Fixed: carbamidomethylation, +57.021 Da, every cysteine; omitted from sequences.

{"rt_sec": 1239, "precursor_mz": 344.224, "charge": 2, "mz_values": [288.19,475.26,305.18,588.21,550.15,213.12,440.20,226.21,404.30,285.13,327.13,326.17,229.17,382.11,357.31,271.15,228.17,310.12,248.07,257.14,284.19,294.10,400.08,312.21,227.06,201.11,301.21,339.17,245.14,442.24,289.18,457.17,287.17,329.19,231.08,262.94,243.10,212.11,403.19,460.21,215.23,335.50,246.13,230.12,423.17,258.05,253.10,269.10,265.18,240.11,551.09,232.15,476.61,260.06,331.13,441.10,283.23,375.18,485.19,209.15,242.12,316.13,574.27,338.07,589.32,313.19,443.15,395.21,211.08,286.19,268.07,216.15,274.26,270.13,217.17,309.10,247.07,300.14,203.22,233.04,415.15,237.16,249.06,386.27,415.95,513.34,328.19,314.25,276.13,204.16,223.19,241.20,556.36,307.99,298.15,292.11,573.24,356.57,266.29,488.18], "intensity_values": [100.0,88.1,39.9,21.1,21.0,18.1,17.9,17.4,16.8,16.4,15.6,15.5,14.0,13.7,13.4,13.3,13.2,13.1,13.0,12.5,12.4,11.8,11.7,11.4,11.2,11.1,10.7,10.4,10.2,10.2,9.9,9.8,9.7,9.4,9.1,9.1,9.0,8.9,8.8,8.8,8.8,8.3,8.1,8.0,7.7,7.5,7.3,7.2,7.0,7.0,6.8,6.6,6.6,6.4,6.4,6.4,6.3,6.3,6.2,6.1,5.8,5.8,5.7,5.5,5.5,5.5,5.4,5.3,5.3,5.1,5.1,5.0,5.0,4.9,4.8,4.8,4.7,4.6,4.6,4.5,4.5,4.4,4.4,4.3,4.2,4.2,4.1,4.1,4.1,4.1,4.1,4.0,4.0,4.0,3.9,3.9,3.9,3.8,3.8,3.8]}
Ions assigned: [(248.07, "y2 +TK"), (305.18, "y3 +G"), (404.30, "y4 +V"), (475.26, "y5 +A"), (213.12, "b2 +VI"), (284.19, "b3 +A"), (440.20, "b5 +VG"), (231.08, "y2-NH3"), (287.17, "y3-H2O"), (441.10, "b5 isotope")]
Candidates, best first:
  VIAVGTK: 99%
Intensity explained: 23%
Cleavages seen: 4 of 6
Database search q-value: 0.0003
Precursor neutral mass: 686.433 Da
Order taken from the database: V1-I2, T6-K7

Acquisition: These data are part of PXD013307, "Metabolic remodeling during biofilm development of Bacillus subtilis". The sample material stems from Bacillus subtilis subsp. subtilis NCIB 3610 = ATCC 6051 = DSM 10. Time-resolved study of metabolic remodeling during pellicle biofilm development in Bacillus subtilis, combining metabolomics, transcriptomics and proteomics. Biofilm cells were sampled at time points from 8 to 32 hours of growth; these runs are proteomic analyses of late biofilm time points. Peptides were produced with trypsin as the protease. Fragmentation type: HCD. Fragment m/z values are accurate only to about 0.5.